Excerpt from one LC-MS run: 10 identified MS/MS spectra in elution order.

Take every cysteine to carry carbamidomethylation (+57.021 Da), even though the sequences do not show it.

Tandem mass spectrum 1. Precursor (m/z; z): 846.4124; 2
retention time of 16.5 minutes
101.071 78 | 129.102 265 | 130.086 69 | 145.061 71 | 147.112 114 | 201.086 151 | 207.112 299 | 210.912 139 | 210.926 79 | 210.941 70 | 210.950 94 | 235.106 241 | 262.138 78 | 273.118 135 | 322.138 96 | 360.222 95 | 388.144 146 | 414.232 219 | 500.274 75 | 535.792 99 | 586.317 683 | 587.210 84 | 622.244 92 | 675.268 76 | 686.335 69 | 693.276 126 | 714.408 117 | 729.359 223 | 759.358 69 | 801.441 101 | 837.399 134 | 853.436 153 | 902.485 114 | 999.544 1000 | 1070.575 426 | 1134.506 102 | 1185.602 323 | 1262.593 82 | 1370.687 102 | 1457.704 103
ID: SFSGQDAPTSKPENVK (0.99)
PTMs: none
Monoisotopic mass: 1690.8162 Da
Error: -3.5 ppm
Backbone bonds with an ion: 11 of 15
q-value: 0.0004
Matched peaks: 999.544 [y9], 586.317 [y5], 1070.575 [y10], 1185.602 [y11], 207.112 [a2], 129.102 [y1-H2O], 235.106 [b2], 729.359 [y14(2+)], 414.232 [int. PTSK], 388.144 [int. SGQD], 273.118 [int. SGQ], 837.399 [parent-H2O(2+)], 693.276 [b7], 714.408 [y6], 147.112 [y1], 902.485 [y8], 1457.704 [y14], 1370.687 [y13], 801.441 [y7], 535.792 [y10(2+)], 322.138 [b3], 360.222 [y3], 622.244 [b6], 101.071 [imm Q], 675.268 [b7-H2O], 500.274 [y9(2+)], 145.061 [int. SG], 130.086 [y1-NH3]

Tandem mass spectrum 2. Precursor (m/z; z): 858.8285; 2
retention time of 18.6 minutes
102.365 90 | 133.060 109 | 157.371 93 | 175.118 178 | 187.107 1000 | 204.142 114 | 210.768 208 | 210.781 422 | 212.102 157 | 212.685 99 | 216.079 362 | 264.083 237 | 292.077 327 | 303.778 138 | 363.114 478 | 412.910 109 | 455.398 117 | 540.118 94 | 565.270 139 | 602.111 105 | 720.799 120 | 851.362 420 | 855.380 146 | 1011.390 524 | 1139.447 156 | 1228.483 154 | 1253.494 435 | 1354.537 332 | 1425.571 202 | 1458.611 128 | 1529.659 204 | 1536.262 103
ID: CMATNQCGNDMTSAR (0.99)
PTMs: only the fixed ones
Monoisotopic mass: 1715.6484 Da
Error: -3.5 ppm
Backbone bonds with an ion: 8 of 14
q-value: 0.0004
Matched peaks: 1011.390 [y9], 363.114 [b3], 1253.494 [y11], 851.362 [y8], 1354.537 [y12], 292.077 [b2], 264.083 [a2], 1425.571 [y13], 175.118 [y1], 1139.447 [y10], 565.270 [y5]

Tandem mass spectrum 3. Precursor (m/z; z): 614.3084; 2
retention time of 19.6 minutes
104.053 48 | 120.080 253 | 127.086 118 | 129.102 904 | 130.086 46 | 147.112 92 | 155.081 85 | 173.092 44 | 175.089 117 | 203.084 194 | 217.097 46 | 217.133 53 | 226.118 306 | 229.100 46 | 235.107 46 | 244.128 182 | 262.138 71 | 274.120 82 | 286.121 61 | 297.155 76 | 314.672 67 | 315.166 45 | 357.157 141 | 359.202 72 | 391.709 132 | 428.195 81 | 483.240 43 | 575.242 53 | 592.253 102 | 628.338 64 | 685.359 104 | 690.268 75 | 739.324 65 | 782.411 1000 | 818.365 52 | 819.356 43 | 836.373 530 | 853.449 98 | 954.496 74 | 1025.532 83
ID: AMATAPGPATPSR (0.99)
PTMs: none
Monoisotopic mass: 1226.6078 Da
Error: -4.5 ppm
Backbone bonds with an ion: 7 of 12
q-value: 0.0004
Matched peaks: 782.411 [y8], 226.118 [int. APG], 203.084 [b2], 244.128 [int. ATA], 357.157 [b4-H2O], 391.709 [y8(2+)], 127.086 [int. PG-CO], 175.089 [a2], 685.359 [y7], 853.449 [y9], 155.081 [int. PG], 1025.532 [y11], 274.120 [b3], 428.195 [b5-H2O], 954.496 [y10], 359.202 [y3], 314.672 [y6(2+)], 628.338 [y6], 104.053 [imm M], 173.092 [int. AT]

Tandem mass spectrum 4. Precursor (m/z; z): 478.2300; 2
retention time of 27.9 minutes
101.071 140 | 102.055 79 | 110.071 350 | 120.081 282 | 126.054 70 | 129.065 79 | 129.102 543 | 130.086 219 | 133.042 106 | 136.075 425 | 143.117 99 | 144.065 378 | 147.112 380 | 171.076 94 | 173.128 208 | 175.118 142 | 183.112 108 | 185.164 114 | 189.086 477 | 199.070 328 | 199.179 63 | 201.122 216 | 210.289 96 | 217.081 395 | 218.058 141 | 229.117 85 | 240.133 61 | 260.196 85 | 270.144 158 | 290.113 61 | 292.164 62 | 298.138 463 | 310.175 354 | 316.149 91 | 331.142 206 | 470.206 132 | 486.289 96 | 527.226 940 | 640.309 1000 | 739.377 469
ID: DTVLGCYK (0.99)
PTMs: only the fixed ones
Monoisotopic mass: 954.4481 Da
Error: -2.7 ppm
Backbone bonds with an ion: 6 of 7
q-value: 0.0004
Matched peaks: 640.309 [y5], 527.226 [y4], 129.102 [y1-H2O], 189.086 [a2], 739.377 [y6], 298.138 [b3-H2O], 136.075 [imm Y], 217.081 [b2], 147.112 [y1], 310.175 [y2], 199.070 [b2-H2O], 130.086 [y1-NH3], 201.122 [int. TV], 173.128 [int. TV-CO], 331.142 [int. LGC], 218.058 [int. GC], 470.206 [y3], 183.112 [int. TV-H2O], 133.042 [imm C(cam)], 316.149 [b3], 292.164 [y2-H2O]

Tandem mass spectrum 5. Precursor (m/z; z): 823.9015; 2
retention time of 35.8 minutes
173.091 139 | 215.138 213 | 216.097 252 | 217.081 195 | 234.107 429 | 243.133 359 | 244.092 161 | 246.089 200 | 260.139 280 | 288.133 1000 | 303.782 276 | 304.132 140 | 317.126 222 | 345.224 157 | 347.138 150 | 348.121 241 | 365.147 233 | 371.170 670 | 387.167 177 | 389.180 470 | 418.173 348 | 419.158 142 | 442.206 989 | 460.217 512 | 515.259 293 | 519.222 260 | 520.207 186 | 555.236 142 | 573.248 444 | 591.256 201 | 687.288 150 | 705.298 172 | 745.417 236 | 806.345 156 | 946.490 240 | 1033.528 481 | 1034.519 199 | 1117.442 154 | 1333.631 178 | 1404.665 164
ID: LEAGDQSSNSELAGLR (0.90)
PTMs: none
Monoisotopic mass: 1645.7907 Da
Error: -1.4 ppm
Backbone bonds with an ion: 6 of 15
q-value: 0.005
Matched peaks: 1033.528 [y10], 243.133 [b2], 946.490 [y9], 745.417 [y7], 215.138 [a2], 1333.631 [y13], 1404.665 [y14], 345.224 [y3]

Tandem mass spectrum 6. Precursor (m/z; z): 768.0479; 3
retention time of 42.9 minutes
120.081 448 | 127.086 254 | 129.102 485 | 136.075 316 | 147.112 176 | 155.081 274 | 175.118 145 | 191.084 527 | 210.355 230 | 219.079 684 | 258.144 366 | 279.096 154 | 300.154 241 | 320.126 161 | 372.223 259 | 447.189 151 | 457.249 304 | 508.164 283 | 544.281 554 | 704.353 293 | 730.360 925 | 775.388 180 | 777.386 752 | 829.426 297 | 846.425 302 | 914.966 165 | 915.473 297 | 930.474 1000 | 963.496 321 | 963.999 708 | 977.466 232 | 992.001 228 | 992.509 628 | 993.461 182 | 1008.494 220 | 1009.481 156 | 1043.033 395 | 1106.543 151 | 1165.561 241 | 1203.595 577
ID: M(ox)ATGPPGTLEKPTEVPTAFGER (0.90)
PTMs: oxidation on M1
Monoisotopic mass: 2301.1311 Da
Error: -4.0 ppm
Backbone bonds with an ion: 8 of 21
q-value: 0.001
Matched peaks: 777.386 [y7], 963.999 [y18(2+) 13C], 219.079 [b2], 1203.595 [y11], 191.084 [a2], 120.081 [imm F], 963.496 [y18(2+)], 829.426 [y15-NH3(2+)], 915.473 [y17(2+) 13C], 155.081 [b2-CH4SO], 992.001 [y19(2+)], 914.966 [y17(2+)], 320.126 [b3], 1106.543 [y10], 175.118 [y1]
Looks chimeric with: ALDM(ox)IMAASGEQVGK, charge 2, m/z 768.87; its peaks: 147.112 [y1], 300.154 [b3], 447.189 [b4], 704.353 [y7], 775.388 [y8], 846.425 [y9], 977.466 [y10]

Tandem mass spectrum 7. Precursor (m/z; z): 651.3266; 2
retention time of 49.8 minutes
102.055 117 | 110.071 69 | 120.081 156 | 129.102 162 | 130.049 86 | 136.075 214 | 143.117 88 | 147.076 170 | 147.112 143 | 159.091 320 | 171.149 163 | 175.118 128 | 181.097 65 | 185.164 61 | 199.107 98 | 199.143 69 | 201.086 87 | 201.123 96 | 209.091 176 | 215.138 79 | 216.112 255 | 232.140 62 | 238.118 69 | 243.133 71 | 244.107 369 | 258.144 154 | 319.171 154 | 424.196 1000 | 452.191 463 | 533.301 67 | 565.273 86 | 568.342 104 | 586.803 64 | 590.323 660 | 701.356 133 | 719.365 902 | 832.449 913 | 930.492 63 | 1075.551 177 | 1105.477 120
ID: EPGWLEGTISGR (0.99)
PTMs: none
Monoisotopic mass: 1300.6412 Da
Error: -1.9 ppm
Backbone bonds with an ion: 9 of 11
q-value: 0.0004
Matched peaks: 832.449 [y8], 719.365 [y7], 590.323 [y6], 452.191 [b4-H2O], 244.107 [int. GW], 159.091 [imm W], 216.112 [int. GW-CO], 1075.551 [y10], 209.091 [b2-H2O], 258.144 [int. ISG], 319.171 [y3], 701.356 [y7-H2O], 175.118 [y1], 102.055 [a1], 199.107 [a2], 201.123 [int. IS], 565.273 [b5-H2O], 215.138 [int. TI], 243.133 [int. LE], 533.301 [y5], 586.803 [y11(2+)], 232.140 [y2]

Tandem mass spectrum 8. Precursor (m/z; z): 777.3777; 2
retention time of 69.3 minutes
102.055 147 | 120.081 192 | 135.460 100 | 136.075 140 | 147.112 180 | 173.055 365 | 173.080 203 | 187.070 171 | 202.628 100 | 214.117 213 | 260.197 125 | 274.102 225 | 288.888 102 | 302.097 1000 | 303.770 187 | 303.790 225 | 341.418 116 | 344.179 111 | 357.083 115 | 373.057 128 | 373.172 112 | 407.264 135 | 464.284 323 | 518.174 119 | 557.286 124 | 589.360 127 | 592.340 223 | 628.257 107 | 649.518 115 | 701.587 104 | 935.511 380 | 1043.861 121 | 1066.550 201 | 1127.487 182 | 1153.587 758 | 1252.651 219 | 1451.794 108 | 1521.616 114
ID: DGEVSMTEIQGFLK (0.99)
PTMs: none
Monoisotopic mass: 1552.7443 Da
Error: -2.2 ppm
Backbone bonds with an ion: 10 of 13
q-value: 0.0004
Matched peaks: 302.097 [b3], 1153.587 [y10], 935.511 [y8], 173.055 [b2], 464.284 [y4], 274.102 [a3], 592.340 [y5], 1252.651 [y11], 1066.550 [y9], 120.081 [imm F], 147.112 [y1], 187.070 [int. GE], 102.055 [imm E], 407.264 [y3], 260.197 [y2], 373.172 [int. GEVS], 344.179 [int. TEI]

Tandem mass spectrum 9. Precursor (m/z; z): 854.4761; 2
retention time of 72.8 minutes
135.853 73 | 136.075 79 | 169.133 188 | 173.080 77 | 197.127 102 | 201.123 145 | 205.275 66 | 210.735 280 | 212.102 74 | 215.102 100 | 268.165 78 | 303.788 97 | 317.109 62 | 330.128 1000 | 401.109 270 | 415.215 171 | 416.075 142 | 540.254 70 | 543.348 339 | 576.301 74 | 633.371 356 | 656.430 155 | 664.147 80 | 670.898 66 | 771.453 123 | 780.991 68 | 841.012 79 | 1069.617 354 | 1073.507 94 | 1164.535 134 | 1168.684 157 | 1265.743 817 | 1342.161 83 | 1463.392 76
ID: VDDIPVANLDLPVSLK (0.99)
PTMs: none
Monoisotopic mass: 1706.9455 Da
Error: -4.6 ppm
Backbone bonds with an ion: 8 of 15
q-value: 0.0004
Matched peaks: 330.128 [b3], 1265.743 [y12], 633.371 [y12(2+)], 1069.617 [y10], 543.348 [y5], 169.133 [int. PV-CO], 1168.684 [y11], 656.430 [y6], 201.123 [int. SL], 771.453 [y7], 197.127 [int. PV], 215.102 [b2], 268.165 [int. PVA]

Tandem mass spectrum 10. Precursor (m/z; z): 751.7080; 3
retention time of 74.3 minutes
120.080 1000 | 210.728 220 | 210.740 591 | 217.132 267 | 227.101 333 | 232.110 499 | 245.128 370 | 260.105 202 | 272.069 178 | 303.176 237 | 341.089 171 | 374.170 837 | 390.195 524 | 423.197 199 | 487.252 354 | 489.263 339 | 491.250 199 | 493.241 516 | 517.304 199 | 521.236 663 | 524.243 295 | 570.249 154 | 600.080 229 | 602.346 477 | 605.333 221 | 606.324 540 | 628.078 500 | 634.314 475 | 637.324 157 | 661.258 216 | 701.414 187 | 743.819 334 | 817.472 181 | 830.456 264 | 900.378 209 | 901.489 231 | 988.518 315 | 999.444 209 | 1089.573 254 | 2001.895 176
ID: CVATNDLGSVFTSAEVLVNEK (0.99)
PTMs: only the fixed ones
Monoisotopic mass: 2252.0995 Da
Error: +1.2 ppm
Backbone bonds with an ion: 10 of 20
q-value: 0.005
Matched peaks: 120.080 [imm F], 390.195 [y3], 232.110 [a2], 602.346 [y5], 489.263 [y4], 988.518 [y9], 830.456 [y7], 1089.573 [y10], 901.489 [y8], 661.258 [b6], 999.444 [b10-H2O], 900.378 [b9-H2O], 260.105 [b2], 701.414 [y6]

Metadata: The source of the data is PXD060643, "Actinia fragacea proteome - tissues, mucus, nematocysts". Taxonomy: Actinia fragacea. Recorded for this sample: extract: SDT buffer protein extract, trypsin digest. Proteins were subjected to digestion with trypsin. Instrument: Q Exactive HF; fragmentation: HCD.